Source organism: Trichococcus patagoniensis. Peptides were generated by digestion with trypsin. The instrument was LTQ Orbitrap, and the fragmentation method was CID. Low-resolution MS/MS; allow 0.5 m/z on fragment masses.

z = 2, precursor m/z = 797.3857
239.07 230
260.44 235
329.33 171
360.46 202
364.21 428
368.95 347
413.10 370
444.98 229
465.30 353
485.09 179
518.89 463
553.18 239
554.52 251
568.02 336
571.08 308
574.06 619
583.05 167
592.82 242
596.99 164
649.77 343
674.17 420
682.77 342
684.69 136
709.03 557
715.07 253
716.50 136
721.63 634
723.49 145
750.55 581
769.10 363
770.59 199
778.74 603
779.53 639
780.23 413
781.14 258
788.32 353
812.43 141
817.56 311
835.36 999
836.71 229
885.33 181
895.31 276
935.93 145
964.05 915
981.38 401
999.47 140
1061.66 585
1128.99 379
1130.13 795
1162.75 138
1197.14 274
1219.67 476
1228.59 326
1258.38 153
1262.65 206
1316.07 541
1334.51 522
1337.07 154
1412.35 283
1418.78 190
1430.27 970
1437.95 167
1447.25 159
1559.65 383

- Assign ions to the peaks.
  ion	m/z
y2+	260.44
y6+	721.63
y7+	835.36
y10+	1258.38
b4+	465.30
b11+	1334.51
p-H2O++	788.32

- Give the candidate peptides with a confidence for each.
  ATYEFFNQEGFIK
ID confidence: 0.98

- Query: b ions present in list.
  b4 and b11.

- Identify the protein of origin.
  Asparagine--tRNA ligase (asnS, A0A2T5ILL7), residues 135 to 147.

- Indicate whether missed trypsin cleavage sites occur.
  Missed cleavages: none.